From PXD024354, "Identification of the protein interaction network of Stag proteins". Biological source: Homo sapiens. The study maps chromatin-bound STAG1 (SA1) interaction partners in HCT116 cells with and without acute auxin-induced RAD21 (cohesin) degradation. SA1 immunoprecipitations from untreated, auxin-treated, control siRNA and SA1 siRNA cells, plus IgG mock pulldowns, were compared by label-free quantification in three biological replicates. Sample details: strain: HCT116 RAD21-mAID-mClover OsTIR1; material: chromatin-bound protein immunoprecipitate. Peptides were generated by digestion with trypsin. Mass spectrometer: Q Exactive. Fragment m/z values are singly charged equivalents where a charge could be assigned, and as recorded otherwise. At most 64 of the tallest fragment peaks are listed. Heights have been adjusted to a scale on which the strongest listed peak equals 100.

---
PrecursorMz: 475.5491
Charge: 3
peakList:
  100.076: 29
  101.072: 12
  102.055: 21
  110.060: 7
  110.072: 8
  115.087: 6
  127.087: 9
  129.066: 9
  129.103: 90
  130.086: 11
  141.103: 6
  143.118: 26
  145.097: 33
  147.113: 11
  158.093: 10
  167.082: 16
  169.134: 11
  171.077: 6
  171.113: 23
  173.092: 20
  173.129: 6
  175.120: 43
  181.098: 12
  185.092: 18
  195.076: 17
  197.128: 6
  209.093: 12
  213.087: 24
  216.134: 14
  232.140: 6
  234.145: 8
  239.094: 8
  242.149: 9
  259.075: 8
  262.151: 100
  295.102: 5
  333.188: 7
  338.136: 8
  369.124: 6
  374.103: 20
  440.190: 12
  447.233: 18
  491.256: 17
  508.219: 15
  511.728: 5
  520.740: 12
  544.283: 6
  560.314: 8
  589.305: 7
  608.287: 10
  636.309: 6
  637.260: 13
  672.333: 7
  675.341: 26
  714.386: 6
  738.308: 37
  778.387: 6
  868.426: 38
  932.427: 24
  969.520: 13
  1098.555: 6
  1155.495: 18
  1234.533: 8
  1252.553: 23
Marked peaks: y_1 +R (175.12) | y_2 +S (262.15) | y_4 +MD (508.22) | y_5 +E (637.26) | y_6 +T (738.31) | y_9(2+) +SSK (520.74) | y_10 +D (1155.50) | y_11 +P (1252.55) | b_2 +AT (173.09) | y_1-17 (158.09) | y_9-18(2+) (511.73) | y_11-18 (1234.53) | a_2 (145.10) | a_3 (242.15) | imm(E) (102.06)
Peptide: ATPDSSKTEMDSR - confident
PTMs: none; Monoisotopic mass: 1423.6249 Da; Mass error: +0.4 ppm; From protein: SH3 domain-containing kinase-binding protein 1 (SH3KBP1, Q96B97); Residues whose order the peaks leave open: A1-T2, S5-K7, M10-D11